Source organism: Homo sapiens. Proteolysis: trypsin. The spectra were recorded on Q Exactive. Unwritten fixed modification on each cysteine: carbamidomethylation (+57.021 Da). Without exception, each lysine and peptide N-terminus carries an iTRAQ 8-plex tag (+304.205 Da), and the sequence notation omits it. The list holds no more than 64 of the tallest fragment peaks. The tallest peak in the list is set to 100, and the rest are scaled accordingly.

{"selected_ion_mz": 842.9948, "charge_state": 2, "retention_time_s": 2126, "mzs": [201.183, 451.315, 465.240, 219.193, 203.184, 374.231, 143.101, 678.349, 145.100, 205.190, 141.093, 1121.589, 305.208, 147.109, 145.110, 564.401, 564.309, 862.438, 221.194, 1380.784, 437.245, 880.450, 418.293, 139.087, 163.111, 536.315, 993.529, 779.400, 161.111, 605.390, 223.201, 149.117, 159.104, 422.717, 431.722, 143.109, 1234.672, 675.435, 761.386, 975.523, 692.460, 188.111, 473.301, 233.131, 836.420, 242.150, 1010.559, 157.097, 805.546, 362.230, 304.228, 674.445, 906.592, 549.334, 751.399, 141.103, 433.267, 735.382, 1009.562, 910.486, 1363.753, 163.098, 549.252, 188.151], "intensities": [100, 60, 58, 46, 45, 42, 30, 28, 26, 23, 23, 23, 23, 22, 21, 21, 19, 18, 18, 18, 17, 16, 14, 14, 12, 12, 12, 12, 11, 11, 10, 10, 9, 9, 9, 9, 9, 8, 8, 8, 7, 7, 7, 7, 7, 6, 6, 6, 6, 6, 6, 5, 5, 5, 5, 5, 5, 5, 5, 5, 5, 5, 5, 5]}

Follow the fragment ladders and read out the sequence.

Precursor m/z = 842.9948, charge = 2+, neutral mass = 1683.975 Da.

y ions read from the C-terminal end; the starting point is water plus a proton (19.018):
y1 451.315: +432.297 = K(+304.21)
y2 564.401: +113.086 = L/I
y3 692.460: +128.059 = Q
y4 805.546: +113.086 = L/I
y5 906.592: +101.046 = T
Step from the final y ion to the whole peptide (MH+): 778.39 = unidentified residues

Starting from a proton (1.007), the b series reads from the N-terminus:
b1 465.240: +464.233 = C(+57.02) with the terminal +304.21
b2 564.309: +99.069 = V
b3 678.349: +114.040 = N
b4 779.400: +101.051 = T
b5 880.450: +101.050 = T
b6 993.529: +113.079 = L/I
b7 1121.589: +128.060 = Q
b8 1234.672: +113.083 = L/I
Difference between MH+ less water and the last b ion: 432.30 = K(+304.21)

Answer: the peptide is CVNTTLQIK, with calculated mass 1683.980 Da. Telling L from I takes more than these masses.

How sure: high, 99%
Marked peaks: 437.25 is a1, 451.32 is y1, 465.24 is b1, 536.32 is a2, 564.31 is b2, 564.40 is y2, 674.45 is y3-H2O, 675.44 is y3-NH3, 678.35 is b3, 692.46 is y3, 761.39 is b4-H2O, 779.40 is b4, 805.55 is y4, 862.44 is b5-H2O, 880.45 is b5, 906.59 is y5, 975.52 is b6-H2O, 993.53 is b6, 1121.59 is b7, 1234.67 is b8